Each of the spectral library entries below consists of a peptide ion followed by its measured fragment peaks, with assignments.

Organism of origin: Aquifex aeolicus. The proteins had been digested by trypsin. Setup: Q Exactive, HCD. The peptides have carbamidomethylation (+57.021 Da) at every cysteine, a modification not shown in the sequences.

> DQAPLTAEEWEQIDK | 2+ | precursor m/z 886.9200
BEGIN PEAKS
169.10 0.05 (AP internal)
183.15 0.22 (PL-CO internal)
209.06 0.02
211.14 0.14 (PL internal)
216.10 0.05 (a2)
226.08 0.06 (b2-H2O)
227.07 0.12 (b2-NH3)
244.09 1.00 (b2)
262.14 0.12 (y2)
270.11 0.02
280.09 0.03
282.18 0.04 (APL internal)
294.18 0.07 (PLT-H2O internal)
297.12 0.02 (b3-H2O)
298.10 0.04 (b3-NH3)
312.19 0.11 (PLT internal)
315.13 0.29 (b3)
325.15 0.03
365.22 0.04
375.22 0.07 (y3)
383.23 0.05 (APLT internal)
395.15 0.05 (b4-NH3)
412.18 0.03 (b4)
444.19 0.02 (WEQ internal)
485.27 0.02 (y4-H2O)
486.26 0.03 (y4-NH3)
503.28 0.08 (y4)
512.27 0.06 (PLTAE internal)
525.27 0.02 (b5)
608.31 0.01 (b6-H2O)
614.32 0.02 (y5-H2O)
623.30 0.02
626.32 0.03 (b6)
632.32 0.10 (y5)
641.31 0.06 (PLTAEE internal)
672.32 0.02
697.36 0.02 (b7)
712.35 0.02
720.85 0.16 (y12-H2O++)
729.86 0.39 (y12++)
756.38 0.03
765.38 0.09 (y13++)
818.40 0.14 (y6)
827.39 0.04
874.36 0.02
929.44 0.02 (y7-H2O)
938.43 0.01
947.45 0.15 (y7)
956.44 0.05
987.44 0.02
1058.48 0.03 (y8-H2O)
1066.49 0.02
1076.49 0.23 (y8)
1084.49 0.06
1147.52 0.32 (y9)
1155.53 0.01
1197.58 0.05
1230.57 0.03 (y10-H2O)
1248.57 0.51 (y10)
1312.60 0.05
1361.66 0.14 (y11)
1440.70 0.05 (y12-H2O)
1458.71 0.79 (y12)
1529.75 0.14 (y13)
END PEAKS
How sure: very strong

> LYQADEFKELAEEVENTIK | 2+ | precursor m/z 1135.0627
BEGIN PEAKS
216.10 0.17 (NT internal)
245.08 0.12 (DE internal)
249.16 0.49 (a2)
260.20 0.28 (y2)
277.15 0.43 (b2)
292.13 0.19 (YQ internal)
315.13 0.23 (QAD internal)
327.13 0.13
361.24 0.27 (y3)
363.17 0.13 (YQA internal)
405.21 0.52 (b3)
444.17 0.13
475.29 0.58 (y4)
476.25 0.18 (b4)
591.28 0.35 (b5)
603.26 0.13
604.33 0.46 (y5)
703.40 0.39 (y6)
719.35 0.13 (b12++)
720.32 0.40 (b6)
783.87 0.22 (b13++)
832.44 0.30 (y7)
833.43 0.14
839.92 0.13 (y14++)
867.38 0.32 (b7)
868.40 0.18
932.96 0.20 (y16++)
933.46 0.26 (y16++ isotope)
961.48 0.57 (y8)
987.98 0.12 (y17-H2O++)
988.48 0.54 (y17-NH3++)
995.48 0.15 (b8)
996.47 0.22 (b17-H2O++)
996.98 0.61 (y17++)
1005.47 0.23 (b17++)
1032.52 1.00 (y9)
1078.52 0.26 (y18++)
1106.52 0.16 (b9-H2O)
1124.53 0.58 (b9)
1126.05 0.46 (precursor-H2O++)
1126.55 0.87 (precursor-NH3++)
1145.60 0.67 (y10)
1237.62 0.45 (b10)
1256.64 0.18 (y11-H2O)
1274.65 0.96 (y11)
1290.61 0.13
1308.65 0.33 (b11)
1376.59 0.22
1377.62 0.13
1402.74 0.77 (y12)
1437.69 0.13 (b12)
1438.69 0.17 (b12 isotope)
1477.64 0.36
1532.76 0.14 (y13-NH3)
1549.81 0.66 (y13)
1566.73 0.23 (b13)
1576.72 0.14
1665.79 0.34 (b14)
1677.77 0.28
1678.82 0.50 (y14)
1793.87 0.35 (y15)
1794.87 0.59 (b15)
1864.93 0.37 (y16)
1992.93 0.13 (b17-NH3)
END PEAKS
How sure: very strong